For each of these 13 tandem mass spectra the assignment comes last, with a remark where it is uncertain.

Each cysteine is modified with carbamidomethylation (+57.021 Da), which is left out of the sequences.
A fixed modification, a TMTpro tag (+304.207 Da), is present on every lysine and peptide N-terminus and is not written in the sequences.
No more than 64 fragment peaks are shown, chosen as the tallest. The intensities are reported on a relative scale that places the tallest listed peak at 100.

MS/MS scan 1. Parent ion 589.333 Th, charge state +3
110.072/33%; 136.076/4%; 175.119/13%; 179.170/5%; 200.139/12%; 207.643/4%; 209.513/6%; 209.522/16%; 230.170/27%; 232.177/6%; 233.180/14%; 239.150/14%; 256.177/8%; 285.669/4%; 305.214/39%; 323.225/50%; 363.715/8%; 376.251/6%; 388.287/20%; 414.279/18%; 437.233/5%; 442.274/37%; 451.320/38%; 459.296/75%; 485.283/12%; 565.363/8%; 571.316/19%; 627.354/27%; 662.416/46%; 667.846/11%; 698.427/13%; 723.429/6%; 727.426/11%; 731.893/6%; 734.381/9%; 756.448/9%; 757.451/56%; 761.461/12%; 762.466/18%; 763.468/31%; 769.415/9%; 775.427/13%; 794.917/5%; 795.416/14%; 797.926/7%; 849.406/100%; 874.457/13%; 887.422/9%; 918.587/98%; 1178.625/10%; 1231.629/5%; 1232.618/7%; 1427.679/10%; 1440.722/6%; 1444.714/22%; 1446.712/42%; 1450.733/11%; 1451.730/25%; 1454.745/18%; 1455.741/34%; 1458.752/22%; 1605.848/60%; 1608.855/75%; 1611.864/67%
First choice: HEYDVRPNK
Match probability: 0.99
Intensity explained: 30%
Measured neutral mass: 1764.977 Da
What each peak is: 110.072 [Imm-H] | 136.076 [Imm-Y] | 305.214 [intact tag] | 414.279 [a1] | 442.274 [b1] | 451.320 [y1] | 459.296 [y5 2+] | 565.363 [y2] | 571.316 [b2] | 662.416 [y3] | 734.381 [b3] | 849.406 [b4]

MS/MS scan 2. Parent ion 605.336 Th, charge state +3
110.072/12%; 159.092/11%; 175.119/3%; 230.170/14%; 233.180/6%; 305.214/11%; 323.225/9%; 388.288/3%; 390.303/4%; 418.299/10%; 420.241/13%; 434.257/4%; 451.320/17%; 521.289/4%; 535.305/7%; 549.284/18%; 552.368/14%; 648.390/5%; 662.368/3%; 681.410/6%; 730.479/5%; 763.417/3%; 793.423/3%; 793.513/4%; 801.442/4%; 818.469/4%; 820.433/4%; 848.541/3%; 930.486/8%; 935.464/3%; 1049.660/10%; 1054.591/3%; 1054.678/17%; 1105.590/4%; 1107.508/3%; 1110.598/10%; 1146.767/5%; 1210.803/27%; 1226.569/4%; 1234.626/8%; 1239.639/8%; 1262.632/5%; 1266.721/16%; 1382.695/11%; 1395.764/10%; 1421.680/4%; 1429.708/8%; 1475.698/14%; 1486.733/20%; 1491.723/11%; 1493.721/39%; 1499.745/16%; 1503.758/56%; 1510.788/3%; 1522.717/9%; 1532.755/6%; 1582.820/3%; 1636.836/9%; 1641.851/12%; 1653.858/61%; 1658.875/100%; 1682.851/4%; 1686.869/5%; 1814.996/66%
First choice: DEIREWETK
Match probability: 0.90
Intensity explained: 15%
Measured neutral mass: 1812.986 Da
What each peak is: 159.092 [Imm-W] | 305.214 [intact tag] | 420.241 [b1] | 451.320 [y1] | 521.289 [a2] | 549.284 [b2] | 552.368 [y2] | 662.368 [b3] | 681.410 [y3] | 801.442 [b4-NH3] | 818.469 [b4] | 930.486 [b5-NH3] | 1262.632 [b7]

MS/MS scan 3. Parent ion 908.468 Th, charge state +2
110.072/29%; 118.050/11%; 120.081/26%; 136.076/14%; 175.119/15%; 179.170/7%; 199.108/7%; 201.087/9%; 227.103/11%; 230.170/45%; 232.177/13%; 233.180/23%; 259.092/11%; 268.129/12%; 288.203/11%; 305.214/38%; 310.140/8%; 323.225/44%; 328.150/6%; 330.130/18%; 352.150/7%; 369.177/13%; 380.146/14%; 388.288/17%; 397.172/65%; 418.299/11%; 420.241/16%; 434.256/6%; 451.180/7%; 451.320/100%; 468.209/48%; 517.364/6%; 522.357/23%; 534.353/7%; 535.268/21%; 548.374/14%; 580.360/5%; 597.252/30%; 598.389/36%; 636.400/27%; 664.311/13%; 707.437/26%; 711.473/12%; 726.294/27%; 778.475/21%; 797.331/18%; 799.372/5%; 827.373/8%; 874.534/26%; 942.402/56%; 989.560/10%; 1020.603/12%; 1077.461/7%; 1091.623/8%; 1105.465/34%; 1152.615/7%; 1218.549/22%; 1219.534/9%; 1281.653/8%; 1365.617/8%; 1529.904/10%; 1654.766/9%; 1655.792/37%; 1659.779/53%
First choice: DDEYDYLFK
Match probability: 0.99
Intensity explained: 35%
Measured neutral mass: 1814.921 Da
What each peak is: 120.081 [Imm-F] | 136.076 [Imm-Y] | 305.214 [intact tag] | 420.241 [b1] | 451.320 [y1] | 535.268 [b2] | 598.389 [y2] | 664.311 [b3] | 711.473 [y3] | 827.373 [b4] | 874.534 [y4] | 942.402 [b5] | 989.560 [y5] | 1105.465 [b6] | 1218.549 [b7] | 1365.617 [b8]

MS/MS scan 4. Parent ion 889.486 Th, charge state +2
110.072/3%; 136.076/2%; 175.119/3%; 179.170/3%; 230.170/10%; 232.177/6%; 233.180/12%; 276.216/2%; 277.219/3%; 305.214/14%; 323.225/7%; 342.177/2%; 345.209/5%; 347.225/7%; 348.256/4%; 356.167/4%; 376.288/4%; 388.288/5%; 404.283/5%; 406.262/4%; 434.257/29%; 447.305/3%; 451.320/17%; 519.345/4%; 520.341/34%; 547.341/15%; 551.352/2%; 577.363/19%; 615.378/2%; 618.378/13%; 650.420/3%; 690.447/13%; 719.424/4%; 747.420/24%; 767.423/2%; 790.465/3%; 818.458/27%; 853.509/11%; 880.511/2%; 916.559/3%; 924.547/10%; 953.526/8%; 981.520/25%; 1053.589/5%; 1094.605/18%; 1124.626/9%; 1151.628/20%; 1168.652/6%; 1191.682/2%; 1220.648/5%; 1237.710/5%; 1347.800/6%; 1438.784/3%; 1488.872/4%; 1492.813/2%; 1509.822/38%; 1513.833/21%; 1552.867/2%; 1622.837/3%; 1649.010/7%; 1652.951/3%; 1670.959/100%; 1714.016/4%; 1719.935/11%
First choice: GEYILMGGSDK
Match probability: 0.70
Could also be: EYQELM(ox)NVK, probability 0.05
The evidence is split between these peptides.
Measured neutral mass: 1776.957 Da
What each peak is (top candidate): 136.076 [Imm-Y] | 305.214 [intact tag] | 451.320 [y1] | 767.423 [b4] | 880.511 [b5] | 1124.626 [y8]

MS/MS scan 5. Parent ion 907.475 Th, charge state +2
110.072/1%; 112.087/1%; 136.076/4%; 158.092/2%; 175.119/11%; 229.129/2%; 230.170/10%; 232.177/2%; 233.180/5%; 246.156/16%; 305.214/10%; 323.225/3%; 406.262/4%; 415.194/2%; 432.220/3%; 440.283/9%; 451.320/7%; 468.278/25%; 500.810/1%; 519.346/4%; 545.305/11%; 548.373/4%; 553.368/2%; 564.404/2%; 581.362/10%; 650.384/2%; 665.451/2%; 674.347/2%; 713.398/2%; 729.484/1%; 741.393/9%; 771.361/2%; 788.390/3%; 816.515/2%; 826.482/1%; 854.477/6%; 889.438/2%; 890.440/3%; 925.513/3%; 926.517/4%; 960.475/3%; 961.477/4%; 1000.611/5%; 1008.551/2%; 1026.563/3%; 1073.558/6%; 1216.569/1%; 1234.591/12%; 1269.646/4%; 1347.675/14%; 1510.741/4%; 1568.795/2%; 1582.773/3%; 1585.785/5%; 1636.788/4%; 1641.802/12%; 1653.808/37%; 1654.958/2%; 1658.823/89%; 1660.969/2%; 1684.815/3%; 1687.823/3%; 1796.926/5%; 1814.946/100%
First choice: YICLATNELGEAR
Match probability: 0.99
Intensity explained: 31%
Measured neutral mass: 1812.935 Da
What each peak is: 112.087 [Imm-R-NH3] | 136.076 [Imm-Y] | 158.092 [y1-NH3] | 175.119 [y1] | 229.129 [y2-NH3] | 246.156 [y2] | 305.214 [intact tag] | 415.194 [y4-NH3] | 432.220 [y4] | 440.283 [a1] | 468.278 [b1] | 545.305 [y5] | 553.368 [a2] | 581.362 [b2] | 674.347 [y6] | 713.398 [a3] | 741.393 [b3] | 771.361 [y7-NH3] | 788.390 [y7] | 826.482 [a4] | 854.477 [b4] | 889.438 [y8] | 925.513 [b5] | 960.475 [y9] | 1008.551 [b6-H2O] | 1026.563 [b6] | 1073.558 [y10] | 1216.569 [y11-NH3] | 1269.646 [b8] | 1568.795 [b11]

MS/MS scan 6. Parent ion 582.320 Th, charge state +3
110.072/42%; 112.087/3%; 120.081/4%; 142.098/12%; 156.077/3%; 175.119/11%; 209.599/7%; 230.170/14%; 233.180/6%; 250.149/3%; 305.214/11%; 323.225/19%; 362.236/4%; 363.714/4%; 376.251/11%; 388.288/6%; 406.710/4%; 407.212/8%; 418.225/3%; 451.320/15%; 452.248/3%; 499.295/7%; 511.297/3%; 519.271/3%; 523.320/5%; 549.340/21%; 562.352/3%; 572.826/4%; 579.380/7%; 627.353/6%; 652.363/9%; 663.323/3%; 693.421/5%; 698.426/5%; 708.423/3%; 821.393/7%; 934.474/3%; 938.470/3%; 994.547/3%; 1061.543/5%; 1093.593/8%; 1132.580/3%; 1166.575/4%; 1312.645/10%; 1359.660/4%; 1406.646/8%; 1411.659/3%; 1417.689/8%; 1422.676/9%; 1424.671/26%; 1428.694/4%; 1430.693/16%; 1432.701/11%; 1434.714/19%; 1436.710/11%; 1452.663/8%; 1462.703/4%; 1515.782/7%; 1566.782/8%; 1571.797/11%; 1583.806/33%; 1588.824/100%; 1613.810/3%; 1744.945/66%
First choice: AFENRDEQK
Match probability: 0.90
Intensity explained: 22%
Measured neutral mass: 1743.938 Da
What each peak is: 112.087 [Imm-R-NH3] | 120.081 [Imm-F] | 305.214 [intact tag] | 376.251 [b1] | 451.320 [y1] | 519.271 [b6 2+] | 523.320 [b2] | 562.352 [y2-NH3] | 579.380 [y2] | 652.363 [b3] | 708.423 [y3] | 1093.593 [y6] | 1166.575 [b7] | 1744.945 [prec]

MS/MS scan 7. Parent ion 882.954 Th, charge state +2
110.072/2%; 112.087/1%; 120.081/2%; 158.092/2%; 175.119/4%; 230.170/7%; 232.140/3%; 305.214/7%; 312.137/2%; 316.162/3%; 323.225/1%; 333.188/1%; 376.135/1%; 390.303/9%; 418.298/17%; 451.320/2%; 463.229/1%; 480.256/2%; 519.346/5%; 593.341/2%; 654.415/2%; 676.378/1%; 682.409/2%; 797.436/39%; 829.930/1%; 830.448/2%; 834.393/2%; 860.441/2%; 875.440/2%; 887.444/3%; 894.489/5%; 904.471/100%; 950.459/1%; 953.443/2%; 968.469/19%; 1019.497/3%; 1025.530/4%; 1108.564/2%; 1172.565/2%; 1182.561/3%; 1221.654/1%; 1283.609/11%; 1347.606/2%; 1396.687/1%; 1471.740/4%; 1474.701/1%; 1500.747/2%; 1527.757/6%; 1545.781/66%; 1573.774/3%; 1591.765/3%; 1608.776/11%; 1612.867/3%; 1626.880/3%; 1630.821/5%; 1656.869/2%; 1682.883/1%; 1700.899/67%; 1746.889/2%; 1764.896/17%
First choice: ITYDPMM(ox)LFTGR
Match probability: 0.95
Intensity explained: 57%
Measured neutral mass: 1763.893 Da
What each peak is: 112.087 [Imm-R-NH3] | 120.081 [Imm-F] | 158.092 [y1-NH3] | 175.119 [y1] | 232.140 [y2] | 305.214 [intact tag] | 316.162 [y3-NH3] | 333.188 [y3] | 376.135 [internal PMM(ox)] | 390.303 [a1] | 418.298 [b1] | 463.229 [y4-NH3] | 480.256 [y4] | 519.346 [b2] | 593.341 [y5] | 654.415 [a3] | 676.378 [y6-CH4SO] | 682.409 [b3] | 797.436 [b4] | 894.489 [b5] | 904.471 [y8-CH4SO] | 950.459 [y8-H2O] | 968.469 [y8] | 1019.497 [y9-CH4SO] | 1025.530 [b6] | 1108.564 [b7-CH4SO] | 1172.565 [b7] | 1182.561 [y10-CH4SO] | 1221.654 [b8-CH4SO] | 1283.609 [y11-CH4SO] | 1347.606 [y11] | 1764.896 [prec]

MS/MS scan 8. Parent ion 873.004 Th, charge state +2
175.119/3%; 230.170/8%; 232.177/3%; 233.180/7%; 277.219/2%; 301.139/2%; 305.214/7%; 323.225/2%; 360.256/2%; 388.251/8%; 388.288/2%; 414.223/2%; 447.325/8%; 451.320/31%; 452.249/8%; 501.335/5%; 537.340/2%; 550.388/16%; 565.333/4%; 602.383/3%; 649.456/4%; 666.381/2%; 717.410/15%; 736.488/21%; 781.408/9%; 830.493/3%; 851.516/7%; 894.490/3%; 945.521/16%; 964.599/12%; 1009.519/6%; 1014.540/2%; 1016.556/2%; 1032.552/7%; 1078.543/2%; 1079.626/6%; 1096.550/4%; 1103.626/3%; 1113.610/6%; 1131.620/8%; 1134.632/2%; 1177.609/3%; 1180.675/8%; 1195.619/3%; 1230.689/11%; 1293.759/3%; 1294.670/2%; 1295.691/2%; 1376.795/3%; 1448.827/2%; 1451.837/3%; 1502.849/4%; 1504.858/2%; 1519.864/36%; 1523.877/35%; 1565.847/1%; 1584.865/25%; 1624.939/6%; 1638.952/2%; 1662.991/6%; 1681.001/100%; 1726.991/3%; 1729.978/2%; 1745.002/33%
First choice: M(ox)ITDLDSVVK
Match probability: 0.99
Intensity explained: 47%
Measured neutral mass: 1743.993 Da
What each peak is: 305.214 [intact tag] | 451.320 [y1] | 452.249 [b1] | 501.335 [b2-CH4SO] | 537.340 [a2] | 550.388 [y2] | 565.333 [b2] | 602.383 [b3-CH4SO] | 649.456 [y3] | 666.381 [b3] | 717.410 [b4-CH4SO] | 736.488 [y4] | 781.408 [b4] | 830.493 [b5-CH4SO] | 851.516 [y5] | 894.490 [b5] | 945.521 [b6-CH4SO] | 964.599 [y6] | 1009.519 [b6] | 1032.552 [b7-CH4SO] | 1078.543 [b7-H2O] | 1079.626 [y7] | 1096.550 [b7] | 1131.620 [b8-CH4SO] | 1177.609 [b8-H2O] | 1180.675 [y8] | 1195.619 [b8] | 1230.689 [b9-CH4SO] | 1293.759 [y9] | 1745.002 [prec]

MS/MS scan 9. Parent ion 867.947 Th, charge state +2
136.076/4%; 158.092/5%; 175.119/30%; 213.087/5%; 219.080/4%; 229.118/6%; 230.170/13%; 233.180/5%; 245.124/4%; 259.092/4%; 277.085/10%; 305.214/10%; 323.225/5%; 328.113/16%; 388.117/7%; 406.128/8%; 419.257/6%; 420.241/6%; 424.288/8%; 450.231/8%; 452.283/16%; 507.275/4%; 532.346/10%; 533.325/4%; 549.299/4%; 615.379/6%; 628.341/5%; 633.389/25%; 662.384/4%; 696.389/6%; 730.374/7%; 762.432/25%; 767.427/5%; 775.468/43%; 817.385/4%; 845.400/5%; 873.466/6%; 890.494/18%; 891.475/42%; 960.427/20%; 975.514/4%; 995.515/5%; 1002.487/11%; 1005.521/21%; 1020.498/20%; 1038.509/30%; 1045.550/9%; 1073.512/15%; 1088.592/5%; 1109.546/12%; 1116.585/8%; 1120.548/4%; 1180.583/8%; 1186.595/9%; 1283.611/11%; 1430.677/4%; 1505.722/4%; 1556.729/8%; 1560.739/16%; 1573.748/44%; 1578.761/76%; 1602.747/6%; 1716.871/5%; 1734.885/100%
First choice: FYDDDLLVSTSR
Match probability: 0.99
Intensity explained: 41%
Measured neutral mass: 1733.879 Da
What each peak is: 136.076 [Imm-Y] | 158.092 [y1-NH3] | 175.119 [y1] | 245.124 [y2-NH3] | 305.214 [intact tag] | 424.288 [a1] | 450.231 [y4] | 452.283 [b1] | 549.299 [y5] | 662.384 [y6] | 730.374 [b3] | 775.468 [y7] | 845.400 [b4] | 873.466 [y8-NH3] | 890.494 [y8] | 960.427 [b5] | 1005.521 [y9] | 1073.512 [b6] | 1120.548 [y10] | 1186.595 [b7] | 1283.611 [y11] | 1734.885 [prec]

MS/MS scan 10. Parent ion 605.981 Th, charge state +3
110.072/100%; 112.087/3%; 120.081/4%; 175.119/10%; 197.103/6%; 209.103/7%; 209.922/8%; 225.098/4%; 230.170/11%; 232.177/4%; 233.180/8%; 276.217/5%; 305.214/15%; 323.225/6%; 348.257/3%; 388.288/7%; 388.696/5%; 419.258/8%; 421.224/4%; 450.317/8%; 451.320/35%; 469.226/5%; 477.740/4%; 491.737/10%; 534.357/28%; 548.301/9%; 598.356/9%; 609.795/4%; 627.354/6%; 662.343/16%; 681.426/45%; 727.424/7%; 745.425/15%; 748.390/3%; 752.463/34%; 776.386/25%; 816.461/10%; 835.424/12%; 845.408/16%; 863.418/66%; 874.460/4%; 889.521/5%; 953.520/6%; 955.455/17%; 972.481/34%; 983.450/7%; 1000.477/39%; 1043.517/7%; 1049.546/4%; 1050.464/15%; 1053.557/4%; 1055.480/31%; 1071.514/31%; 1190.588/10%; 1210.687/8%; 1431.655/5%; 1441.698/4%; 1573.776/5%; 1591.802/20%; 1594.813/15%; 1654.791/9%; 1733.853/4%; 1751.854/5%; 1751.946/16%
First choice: NENNSHAFM(ox)K
Match probability: 0.99
Intensity explained: 68%
Measured neutral mass: 1814.921 Da
What each peak is: 110.072 [Imm-H] | 120.081 [Imm-F] | 197.103 [internal SH-CO] | 209.103 [internal HA] | 225.098 [internal SH] | 305.214 [intact tag] | 419.258 [b1] | 451.320 [y1] | 491.737 [b6-H2O 2+] | 534.357 [y2-CH4SO] | 548.301 [b2] | 598.356 [y2] | 609.795 [b8 2+] | 662.343 [b3] | 681.426 [y3-CH4SO] | 745.425 [y3] | 748.390 [a4] | 752.463 [y4-CH4SO] | 776.386 [b4] | 816.461 [y4] | 835.424 [a5] | 845.408 [b5-H2O] | 863.418 [b5] | 889.521 [y5-CH4SO] | 953.520 [y5] | 972.481 [a6] | 983.450 [b6-NH3] | 1000.477 [b6] | 1043.517 [a7] | 1071.514 [b7]

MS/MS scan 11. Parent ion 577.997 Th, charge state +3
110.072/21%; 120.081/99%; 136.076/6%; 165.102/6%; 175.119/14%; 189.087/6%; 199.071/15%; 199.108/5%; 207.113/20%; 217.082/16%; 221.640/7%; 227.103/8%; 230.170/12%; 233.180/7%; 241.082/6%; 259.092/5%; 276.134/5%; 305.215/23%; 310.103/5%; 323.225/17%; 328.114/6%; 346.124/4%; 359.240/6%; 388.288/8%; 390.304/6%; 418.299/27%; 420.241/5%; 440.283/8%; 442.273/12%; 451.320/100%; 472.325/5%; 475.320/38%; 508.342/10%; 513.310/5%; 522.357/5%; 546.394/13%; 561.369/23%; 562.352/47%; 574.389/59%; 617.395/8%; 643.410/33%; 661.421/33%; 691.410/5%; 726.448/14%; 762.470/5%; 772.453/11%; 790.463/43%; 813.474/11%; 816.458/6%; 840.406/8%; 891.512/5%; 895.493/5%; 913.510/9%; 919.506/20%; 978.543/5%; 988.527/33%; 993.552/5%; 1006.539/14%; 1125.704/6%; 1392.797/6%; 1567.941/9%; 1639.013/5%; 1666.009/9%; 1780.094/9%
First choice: LGVSEESFQK
Match probability: 0.99
Intensity explained: 72%
Measured neutral mass: 1730.969 Da
What each peak is: 120.081 [Imm-F] | 189.087 [internal SE-CO] | 199.071 [internal SE-H2O] | 217.082 [internal SE] | 241.082 [internal EE-H2O] | 259.092 [internal EE] | 276.134 [internal FQ] | 305.215 [intact tag] | 328.114 [internal SEE-H2O] | 346.124 [internal SEE] | 390.304 [a1] | 418.299 [b1] | 451.320 [y1] | 475.320 [b2] | 546.394 [a3] | 561.369 [y2-H2O] | 562.352 [y2-NH3] | 574.389 [b3] | 643.410 [b4-H2O] | 661.421 [b4] | 726.448 [y3] | 762.470 [a5] | 772.453 [b5-H2O] | 790.463 [b5] | 813.474 [y4] | 891.512 [a6] | 919.506 [b6] | 978.543 [a7] | 988.527 [b7-H2O] | 1006.539 [b7]

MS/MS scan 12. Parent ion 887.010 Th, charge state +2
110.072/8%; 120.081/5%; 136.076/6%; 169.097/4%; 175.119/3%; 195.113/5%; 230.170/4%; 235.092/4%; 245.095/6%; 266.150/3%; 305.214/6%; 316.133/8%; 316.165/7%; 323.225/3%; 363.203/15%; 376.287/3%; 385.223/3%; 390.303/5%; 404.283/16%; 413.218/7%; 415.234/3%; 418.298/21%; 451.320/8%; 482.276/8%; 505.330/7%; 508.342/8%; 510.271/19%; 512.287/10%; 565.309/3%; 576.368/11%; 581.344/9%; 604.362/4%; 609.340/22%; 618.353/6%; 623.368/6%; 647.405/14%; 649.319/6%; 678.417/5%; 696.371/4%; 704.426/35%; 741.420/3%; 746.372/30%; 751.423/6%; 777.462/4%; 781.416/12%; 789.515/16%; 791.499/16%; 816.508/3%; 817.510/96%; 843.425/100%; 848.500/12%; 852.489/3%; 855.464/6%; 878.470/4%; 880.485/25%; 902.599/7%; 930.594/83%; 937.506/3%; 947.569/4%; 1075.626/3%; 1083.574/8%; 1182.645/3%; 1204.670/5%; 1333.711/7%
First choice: VTAAGLIPPPAFVSE
Match probability: 0.99
Intensity explained: 67%
Measured neutral mass: 1772.005 Da
What each peak is: 120.081 [Imm-F] | 169.097 [internal PA] | 195.113 [internal PP] | 235.092 [y2] | 266.150 [internal PPA] | 305.214 [intact tag] | 316.165 [internal PAF] | 363.203 [internal PPPA] | 376.287 [a1] | 404.283 [b1] | 413.218 [internal PPAF] | 415.234 [internal PAFV] | 505.330 [b2] | 510.271 [internal PPPAF] | 512.287 [internal PPAFV] | 576.368 [b3] | 609.340 [internal PPPAFV] | 647.405 [b4] | 649.319 [y6] | 704.426 [b5] | 746.372 [y7] | 789.515 [a6] | 817.510 [b6] | 843.425 [y8] | 902.599 [a7] | 930.594 [b7]

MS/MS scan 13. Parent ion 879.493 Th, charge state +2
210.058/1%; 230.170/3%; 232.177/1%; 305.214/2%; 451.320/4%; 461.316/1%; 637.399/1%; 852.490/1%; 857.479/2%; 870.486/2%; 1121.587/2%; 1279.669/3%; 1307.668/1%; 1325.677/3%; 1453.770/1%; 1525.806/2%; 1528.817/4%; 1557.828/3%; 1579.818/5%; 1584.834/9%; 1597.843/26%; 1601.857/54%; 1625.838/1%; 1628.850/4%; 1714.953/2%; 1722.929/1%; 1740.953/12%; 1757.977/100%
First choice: RETSQTNWK
Match probability: 0.90
Intensity explained: 46%
Measured neutral mass: 1756.971 Da
What each peak is: 305.214 [intact tag] | 451.320 [y1] | 461.316 [b1] | 637.399 [y2] | 852.490 [y4] | 870.486 [prec-H2O 2+] | 1121.587 [b7] | 1279.669 [y8-H2O] | 1307.668 [b8] | 1757.977 [prec]

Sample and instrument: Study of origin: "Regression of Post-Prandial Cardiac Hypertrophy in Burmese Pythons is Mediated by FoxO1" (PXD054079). Sample from Python bivittatus. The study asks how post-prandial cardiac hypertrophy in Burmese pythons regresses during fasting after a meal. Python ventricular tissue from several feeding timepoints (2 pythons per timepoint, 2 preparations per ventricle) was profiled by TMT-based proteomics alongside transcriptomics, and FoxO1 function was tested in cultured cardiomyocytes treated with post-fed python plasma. For digestion, trypsin was used. MS/MS acquired on Q Exactive HF-X. Where isotope peaks gave a fragment's charge, it was converted to its singly charged m/z.